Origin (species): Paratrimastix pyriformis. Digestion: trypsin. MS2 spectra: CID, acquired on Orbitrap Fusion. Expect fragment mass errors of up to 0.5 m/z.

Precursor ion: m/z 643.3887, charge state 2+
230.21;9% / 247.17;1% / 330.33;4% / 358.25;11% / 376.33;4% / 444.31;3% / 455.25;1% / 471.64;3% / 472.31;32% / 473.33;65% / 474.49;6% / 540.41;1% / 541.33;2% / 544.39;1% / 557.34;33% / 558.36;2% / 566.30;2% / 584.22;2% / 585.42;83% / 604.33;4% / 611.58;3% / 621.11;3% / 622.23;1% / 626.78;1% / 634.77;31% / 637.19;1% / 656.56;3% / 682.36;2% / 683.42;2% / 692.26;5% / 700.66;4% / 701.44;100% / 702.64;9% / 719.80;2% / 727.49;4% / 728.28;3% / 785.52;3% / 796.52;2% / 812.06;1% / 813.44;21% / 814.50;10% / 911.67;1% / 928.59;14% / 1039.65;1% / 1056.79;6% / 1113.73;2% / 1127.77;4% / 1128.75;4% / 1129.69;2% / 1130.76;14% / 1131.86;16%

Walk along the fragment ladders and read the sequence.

The precursor has m/z 643.3887 and charge 2+, which gives a neutral mass of 1284.763 Da.

The y series is read from the C-terminus and starts from water plus a proton (19.018):
y1 376.33: +357.31 = K(+229.16)
y2 473.33: +97.00 = P
y3 604.33: +131.00 = M
y4 701.44: +97.11 = P
y5 814.50: +113.06 = L/I
y6 928.59: +114.09 = N
Intact peptide (MH+) less the final y ion: 357.18 = Q with the terminal +229.16

b series | from N-terminus | start H+ (1.007):
b1 358.25: +357.24 = Q with the terminal +229.16
b2 472.31: +114.06 = N
b3 585.42: +113.11 = L/I
b4 682.36: +96.94 = P
b5 813.44: +131.08 = M
The whole peptide (MH+ - H2O) lies 454.32 above the last b ion, matching possibly K(+229.16) + P

Match: [TMT6plex]-QNIPMPK[TMT6plex], calculated mass 1284.763 Da. The masses do not tell L from I, so that choice is not read from the ladders.

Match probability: 99%
Annotation:
330.33 → a1
358.25 → b1
376.33 → y1
444.31 → a2
472.31 → b2
473.33 → y2
474.49 → y2 isotope
557.34 → a3
585.42 → b3
604.33 → y3
634.77 → parent-H2O 2+
682.36 → b4
701.44 → y4
785.52 → a5
813.44 → b5
814.50 → y5
928.59 → y6